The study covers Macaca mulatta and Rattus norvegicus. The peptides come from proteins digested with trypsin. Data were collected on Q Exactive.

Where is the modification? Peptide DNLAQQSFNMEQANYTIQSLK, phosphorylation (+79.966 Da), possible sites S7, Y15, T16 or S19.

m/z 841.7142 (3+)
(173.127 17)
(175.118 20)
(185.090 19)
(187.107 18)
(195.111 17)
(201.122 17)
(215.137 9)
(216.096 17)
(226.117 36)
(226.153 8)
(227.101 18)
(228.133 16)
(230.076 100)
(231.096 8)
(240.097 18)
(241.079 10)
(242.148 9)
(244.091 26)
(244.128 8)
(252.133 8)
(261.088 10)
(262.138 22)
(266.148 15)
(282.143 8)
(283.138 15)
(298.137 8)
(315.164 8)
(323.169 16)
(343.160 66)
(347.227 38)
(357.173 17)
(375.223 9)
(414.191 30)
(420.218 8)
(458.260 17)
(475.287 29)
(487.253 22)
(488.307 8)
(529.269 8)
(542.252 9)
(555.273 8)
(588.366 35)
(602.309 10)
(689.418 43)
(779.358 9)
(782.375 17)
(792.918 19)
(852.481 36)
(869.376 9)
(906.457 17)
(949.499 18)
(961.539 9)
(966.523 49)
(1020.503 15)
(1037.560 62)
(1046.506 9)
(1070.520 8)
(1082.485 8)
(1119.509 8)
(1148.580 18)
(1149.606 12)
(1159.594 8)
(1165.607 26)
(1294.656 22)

S7 is the modified position, so the peptide reads DNLAQQS(ph)FNMEQANYTIQSLK. The assignment to S7 agrees with y7 at 852.481, y8 at 966.523 and y9 at 1037.560, while the assignment to Y15 does not. The ion evidence from y6 at 689.418, y8 at 966.523 and y9 at 1037.560 matches a modified S7 and not a modification on T16. It is S7, and not S19, that fits y6 at 689.418, y8 at 966.523 and y9 at 1037.560.

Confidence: 99%
What each peak is: y3 347.227, y4 475.287, y5 588.366, y6 689.418, y7 852.481, y8 966.523, y9 1037.560, y10 1165.607, y11 1294.656, b2 230.076, b3 343.160, b4 414.191, b5 542.252, y4-NH3 458.260, y8-NH3 949.499, y10-NH3 1148.580, y18-NH3++ 1082.485, a3 315.164, internal-SL-CO 173.127, internal-SL 201.122, internal-TI 215.137, internal-QS 216.096, internal-NL 228.133, internal-IQ 242.148, internal-ME 261.088